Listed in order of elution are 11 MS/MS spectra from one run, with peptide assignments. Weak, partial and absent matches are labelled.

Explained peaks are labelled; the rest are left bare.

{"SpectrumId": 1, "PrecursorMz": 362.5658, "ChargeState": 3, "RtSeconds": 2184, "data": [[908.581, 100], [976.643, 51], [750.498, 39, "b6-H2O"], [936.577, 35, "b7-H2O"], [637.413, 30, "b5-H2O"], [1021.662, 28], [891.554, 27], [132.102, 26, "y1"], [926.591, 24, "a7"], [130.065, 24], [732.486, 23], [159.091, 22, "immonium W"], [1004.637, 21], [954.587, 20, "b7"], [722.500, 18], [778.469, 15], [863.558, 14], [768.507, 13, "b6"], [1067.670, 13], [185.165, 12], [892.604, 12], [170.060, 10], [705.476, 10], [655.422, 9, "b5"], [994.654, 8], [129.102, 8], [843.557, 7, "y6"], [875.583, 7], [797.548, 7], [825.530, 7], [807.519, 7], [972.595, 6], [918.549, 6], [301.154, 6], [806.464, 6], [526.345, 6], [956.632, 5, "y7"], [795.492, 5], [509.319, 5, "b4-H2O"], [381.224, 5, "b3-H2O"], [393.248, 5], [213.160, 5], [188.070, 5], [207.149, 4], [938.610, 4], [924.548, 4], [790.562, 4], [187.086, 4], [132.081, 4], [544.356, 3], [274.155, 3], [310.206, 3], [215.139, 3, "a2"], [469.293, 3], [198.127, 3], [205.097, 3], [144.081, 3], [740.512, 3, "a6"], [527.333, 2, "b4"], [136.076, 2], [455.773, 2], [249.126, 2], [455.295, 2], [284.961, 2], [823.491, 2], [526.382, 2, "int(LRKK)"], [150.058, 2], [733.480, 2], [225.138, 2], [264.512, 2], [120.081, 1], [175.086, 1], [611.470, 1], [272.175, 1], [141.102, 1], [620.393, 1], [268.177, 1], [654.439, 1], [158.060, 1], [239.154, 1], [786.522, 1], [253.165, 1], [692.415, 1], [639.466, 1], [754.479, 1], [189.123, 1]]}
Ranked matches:
* ELRKKLWL: very high
Mods: none; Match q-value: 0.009; Protein's organism: Homo sapiens; Precursor neutral mass: 1084.676 Da

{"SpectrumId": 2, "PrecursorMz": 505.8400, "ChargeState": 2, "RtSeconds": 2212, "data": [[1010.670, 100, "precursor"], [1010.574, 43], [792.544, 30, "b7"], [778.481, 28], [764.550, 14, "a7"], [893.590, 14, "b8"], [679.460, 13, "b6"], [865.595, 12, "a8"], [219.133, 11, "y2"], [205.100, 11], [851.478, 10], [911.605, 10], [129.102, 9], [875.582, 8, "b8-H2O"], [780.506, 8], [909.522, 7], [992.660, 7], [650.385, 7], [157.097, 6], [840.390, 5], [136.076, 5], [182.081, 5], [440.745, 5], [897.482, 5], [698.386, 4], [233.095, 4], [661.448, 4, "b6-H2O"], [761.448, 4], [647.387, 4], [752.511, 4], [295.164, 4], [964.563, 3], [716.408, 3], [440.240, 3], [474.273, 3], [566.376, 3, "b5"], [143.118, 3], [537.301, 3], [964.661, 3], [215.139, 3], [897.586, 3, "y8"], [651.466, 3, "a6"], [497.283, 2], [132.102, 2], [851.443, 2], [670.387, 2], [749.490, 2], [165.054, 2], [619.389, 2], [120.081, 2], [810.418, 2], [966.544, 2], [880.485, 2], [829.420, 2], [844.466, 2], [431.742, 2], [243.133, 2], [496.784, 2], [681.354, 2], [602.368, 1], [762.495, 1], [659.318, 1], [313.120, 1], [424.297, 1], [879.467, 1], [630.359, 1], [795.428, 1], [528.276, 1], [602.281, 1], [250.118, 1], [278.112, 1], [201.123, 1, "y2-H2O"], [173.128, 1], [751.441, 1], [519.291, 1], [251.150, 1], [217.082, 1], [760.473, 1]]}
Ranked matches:
* LPRAKIITV: high
Mods: none; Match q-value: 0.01; Protein's organism: Homo sapiens; Precursor neutral mass: 1009.665 Da
Probable second peptide in the scan: TMKLKNYL/2 at m/z 505.79, with 132.102 (y1) | 233.095 (b2) | 295.164 (y2) | 474.273 (b4) | 537.301 (y4) | 602.368 (b5) | 650.385 (y5) | 716.408 (b6) | 778.481 (y6) | 909.522 (y7)

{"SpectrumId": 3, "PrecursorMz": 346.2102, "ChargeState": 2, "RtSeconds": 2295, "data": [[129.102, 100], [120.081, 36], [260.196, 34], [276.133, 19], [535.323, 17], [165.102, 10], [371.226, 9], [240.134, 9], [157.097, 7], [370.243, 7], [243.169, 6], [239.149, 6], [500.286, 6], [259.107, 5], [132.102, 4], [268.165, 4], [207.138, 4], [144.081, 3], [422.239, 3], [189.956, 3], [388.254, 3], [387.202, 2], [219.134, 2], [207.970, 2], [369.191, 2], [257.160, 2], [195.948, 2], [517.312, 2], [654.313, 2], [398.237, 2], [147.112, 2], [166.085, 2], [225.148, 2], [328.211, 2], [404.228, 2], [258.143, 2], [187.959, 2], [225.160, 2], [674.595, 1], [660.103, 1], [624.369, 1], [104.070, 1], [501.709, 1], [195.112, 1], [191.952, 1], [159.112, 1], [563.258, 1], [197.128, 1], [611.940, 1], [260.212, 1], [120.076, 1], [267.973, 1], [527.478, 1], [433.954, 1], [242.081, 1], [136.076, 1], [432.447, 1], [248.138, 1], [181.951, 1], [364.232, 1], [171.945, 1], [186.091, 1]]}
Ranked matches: not identified
Precursor neutral mass: 690.406 Da

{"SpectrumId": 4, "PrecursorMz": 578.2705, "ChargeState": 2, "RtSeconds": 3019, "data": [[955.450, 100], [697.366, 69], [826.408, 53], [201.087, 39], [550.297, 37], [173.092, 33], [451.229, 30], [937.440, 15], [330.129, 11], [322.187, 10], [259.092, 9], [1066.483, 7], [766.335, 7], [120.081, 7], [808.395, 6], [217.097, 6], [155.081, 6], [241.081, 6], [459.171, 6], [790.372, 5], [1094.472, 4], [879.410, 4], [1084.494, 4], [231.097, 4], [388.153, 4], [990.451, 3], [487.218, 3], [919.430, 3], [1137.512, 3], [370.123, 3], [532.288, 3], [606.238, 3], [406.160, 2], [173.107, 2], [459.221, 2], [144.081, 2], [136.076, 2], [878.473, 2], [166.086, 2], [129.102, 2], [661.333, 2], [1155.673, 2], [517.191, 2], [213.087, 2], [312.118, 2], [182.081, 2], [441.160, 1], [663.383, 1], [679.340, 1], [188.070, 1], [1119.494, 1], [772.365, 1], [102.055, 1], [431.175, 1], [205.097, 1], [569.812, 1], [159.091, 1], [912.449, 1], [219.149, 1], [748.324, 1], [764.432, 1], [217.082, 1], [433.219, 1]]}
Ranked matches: unidentified
Precursor neutral mass: 1154.526 Da

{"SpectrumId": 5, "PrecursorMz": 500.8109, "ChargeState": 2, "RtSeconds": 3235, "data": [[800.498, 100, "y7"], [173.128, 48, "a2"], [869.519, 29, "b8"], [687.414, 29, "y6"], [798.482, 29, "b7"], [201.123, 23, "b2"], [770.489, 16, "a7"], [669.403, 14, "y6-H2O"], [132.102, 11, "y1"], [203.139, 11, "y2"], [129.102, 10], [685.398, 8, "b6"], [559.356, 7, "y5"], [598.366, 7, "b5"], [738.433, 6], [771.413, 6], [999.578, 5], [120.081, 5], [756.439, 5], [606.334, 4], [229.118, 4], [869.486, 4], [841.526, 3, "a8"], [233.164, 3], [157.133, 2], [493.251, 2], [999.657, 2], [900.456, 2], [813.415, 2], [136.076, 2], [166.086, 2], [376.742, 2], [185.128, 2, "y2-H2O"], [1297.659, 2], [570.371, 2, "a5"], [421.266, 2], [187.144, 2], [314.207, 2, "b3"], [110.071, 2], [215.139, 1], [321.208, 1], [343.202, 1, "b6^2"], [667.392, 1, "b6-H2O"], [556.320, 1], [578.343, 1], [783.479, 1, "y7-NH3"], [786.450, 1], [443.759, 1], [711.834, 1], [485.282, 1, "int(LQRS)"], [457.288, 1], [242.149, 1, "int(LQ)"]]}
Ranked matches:
* SILQRSLAI: very high
Mods: none; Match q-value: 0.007; Precursor neutral mass: 999.607 Da

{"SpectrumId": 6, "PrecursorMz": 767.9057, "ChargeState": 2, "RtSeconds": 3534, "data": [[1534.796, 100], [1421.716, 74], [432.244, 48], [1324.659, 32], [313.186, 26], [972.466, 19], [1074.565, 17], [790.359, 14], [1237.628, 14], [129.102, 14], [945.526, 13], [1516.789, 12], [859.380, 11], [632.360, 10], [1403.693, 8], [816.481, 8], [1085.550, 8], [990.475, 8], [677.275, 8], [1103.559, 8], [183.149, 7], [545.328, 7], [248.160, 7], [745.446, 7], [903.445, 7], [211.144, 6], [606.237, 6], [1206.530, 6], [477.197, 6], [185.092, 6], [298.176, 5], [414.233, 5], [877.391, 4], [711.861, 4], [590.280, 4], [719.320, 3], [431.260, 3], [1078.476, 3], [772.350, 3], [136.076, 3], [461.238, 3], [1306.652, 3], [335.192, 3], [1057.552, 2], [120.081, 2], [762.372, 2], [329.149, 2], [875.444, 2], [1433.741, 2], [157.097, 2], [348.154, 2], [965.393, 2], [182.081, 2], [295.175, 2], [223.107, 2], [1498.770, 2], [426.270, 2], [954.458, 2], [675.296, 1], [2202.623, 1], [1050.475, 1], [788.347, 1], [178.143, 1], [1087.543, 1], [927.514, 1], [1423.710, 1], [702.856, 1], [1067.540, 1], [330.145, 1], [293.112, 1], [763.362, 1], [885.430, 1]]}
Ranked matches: no reliable match
Precursor neutral mass: 1533.797 Da

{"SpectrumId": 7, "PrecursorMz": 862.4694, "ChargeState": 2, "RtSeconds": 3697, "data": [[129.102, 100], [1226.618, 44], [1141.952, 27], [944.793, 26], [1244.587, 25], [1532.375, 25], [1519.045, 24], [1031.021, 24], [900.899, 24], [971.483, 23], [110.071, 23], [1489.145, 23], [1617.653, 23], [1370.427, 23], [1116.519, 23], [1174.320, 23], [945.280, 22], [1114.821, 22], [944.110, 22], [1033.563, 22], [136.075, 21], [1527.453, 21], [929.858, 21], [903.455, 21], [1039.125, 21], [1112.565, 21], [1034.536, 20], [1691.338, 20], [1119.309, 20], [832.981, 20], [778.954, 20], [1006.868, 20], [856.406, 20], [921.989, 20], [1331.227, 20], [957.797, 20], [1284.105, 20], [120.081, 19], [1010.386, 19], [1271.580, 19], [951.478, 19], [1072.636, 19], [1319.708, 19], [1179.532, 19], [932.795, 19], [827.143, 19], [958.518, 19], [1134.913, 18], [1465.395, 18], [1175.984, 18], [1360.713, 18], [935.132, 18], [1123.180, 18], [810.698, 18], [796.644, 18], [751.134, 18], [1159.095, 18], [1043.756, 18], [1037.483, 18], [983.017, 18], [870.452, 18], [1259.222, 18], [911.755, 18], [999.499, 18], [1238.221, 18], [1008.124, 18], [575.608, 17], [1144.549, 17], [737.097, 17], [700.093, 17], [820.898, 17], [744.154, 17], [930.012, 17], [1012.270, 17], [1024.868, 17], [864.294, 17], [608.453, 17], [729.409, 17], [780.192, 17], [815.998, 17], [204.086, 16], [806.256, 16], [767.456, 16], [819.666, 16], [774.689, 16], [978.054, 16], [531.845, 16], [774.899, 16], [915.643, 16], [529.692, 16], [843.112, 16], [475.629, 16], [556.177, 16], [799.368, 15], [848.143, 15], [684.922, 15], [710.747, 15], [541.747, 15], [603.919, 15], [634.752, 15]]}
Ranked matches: not identified
Precursor neutral mass: 1722.924 Da

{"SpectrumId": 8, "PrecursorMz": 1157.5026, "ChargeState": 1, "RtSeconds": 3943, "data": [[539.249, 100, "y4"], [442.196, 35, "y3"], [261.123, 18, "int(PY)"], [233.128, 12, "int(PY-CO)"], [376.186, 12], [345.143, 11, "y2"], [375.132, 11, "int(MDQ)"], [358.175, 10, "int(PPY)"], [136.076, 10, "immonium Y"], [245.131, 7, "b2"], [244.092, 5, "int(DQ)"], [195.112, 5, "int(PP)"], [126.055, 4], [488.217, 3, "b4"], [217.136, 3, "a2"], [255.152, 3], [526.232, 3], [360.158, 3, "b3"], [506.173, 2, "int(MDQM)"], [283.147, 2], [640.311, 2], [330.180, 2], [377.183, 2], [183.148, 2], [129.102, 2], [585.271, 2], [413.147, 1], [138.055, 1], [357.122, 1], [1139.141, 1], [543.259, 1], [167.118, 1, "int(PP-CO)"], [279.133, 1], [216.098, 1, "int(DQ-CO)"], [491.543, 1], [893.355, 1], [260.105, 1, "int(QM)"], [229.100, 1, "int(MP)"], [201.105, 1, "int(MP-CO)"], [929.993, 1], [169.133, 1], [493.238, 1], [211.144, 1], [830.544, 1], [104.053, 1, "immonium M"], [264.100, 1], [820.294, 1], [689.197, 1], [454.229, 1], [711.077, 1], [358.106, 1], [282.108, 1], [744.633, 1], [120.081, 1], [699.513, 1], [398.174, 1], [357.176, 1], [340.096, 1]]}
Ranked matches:
* IMDQMPPYY: high
Mods: none; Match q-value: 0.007; Protein's organism: Homo sapiens; Precursor neutral mass: 1156.495 Da

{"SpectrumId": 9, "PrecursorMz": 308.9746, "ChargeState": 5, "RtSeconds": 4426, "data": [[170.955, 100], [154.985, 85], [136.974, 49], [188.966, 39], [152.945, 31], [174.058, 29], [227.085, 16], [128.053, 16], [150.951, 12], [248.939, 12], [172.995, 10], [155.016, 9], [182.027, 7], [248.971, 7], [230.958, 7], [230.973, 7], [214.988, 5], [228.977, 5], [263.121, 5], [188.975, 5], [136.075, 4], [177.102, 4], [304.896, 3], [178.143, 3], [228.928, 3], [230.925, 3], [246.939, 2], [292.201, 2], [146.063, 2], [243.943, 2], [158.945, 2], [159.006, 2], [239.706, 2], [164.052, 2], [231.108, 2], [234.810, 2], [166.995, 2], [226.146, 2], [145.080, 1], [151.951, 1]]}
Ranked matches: unknown
Precursor neutral mass: 1539.837 Da

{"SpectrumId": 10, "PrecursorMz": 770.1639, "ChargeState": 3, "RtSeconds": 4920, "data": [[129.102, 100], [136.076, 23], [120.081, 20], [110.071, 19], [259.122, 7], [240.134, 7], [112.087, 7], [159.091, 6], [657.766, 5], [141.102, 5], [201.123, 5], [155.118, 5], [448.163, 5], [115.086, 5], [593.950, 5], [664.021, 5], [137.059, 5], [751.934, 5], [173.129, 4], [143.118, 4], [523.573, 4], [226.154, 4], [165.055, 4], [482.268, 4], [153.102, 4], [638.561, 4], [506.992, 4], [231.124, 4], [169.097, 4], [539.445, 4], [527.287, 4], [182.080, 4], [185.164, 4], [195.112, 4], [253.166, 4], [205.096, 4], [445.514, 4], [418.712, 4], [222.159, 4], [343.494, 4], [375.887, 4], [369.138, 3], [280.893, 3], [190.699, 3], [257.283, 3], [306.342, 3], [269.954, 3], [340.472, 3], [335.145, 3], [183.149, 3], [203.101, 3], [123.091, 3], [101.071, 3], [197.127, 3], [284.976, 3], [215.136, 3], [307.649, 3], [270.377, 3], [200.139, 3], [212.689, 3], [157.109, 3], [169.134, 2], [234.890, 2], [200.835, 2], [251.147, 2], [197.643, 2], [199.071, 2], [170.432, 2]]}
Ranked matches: unidentified
Precursor neutral mass: 2307.470 Da

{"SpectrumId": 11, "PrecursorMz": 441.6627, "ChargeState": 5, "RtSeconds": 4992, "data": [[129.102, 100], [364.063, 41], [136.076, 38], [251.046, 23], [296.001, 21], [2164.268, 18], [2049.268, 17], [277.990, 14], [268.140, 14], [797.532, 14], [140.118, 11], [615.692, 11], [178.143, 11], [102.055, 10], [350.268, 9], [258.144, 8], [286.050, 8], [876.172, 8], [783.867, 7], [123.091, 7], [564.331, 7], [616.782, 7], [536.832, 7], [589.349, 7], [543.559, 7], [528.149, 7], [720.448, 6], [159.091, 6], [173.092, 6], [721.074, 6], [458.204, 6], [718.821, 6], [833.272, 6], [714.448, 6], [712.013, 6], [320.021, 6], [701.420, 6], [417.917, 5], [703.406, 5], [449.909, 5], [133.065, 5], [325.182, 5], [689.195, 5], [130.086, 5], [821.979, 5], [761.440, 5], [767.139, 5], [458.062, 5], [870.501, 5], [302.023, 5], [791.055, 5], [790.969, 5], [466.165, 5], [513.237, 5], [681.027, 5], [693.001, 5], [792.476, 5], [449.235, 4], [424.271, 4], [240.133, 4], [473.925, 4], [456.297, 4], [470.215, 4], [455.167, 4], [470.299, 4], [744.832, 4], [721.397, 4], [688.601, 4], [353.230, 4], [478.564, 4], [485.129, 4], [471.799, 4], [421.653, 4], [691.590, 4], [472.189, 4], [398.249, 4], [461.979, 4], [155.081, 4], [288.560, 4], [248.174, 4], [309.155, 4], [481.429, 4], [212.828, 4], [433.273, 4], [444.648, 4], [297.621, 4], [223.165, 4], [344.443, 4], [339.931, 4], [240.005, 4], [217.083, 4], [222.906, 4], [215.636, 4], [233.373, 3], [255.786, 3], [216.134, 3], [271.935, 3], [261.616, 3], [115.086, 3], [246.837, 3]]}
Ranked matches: no reliable match
Precursor neutral mass: 2203.277 Da

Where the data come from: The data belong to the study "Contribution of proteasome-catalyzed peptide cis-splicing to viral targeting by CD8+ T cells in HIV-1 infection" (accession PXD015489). The sample was sourced from Homo sapiens. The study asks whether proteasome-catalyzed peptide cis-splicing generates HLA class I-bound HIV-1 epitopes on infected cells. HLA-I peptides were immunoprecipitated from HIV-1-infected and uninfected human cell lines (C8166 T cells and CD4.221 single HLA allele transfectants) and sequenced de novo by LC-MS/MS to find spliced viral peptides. Conditions of this sample: strain: C8166; material: T cell line cells; treatment: uninfected; extract: HLA class I-bound peptides (W6/32 immunoprecipitation). Digestion enzyme: none used. Acquisition instrument: Orbitrap Fusion Lumos.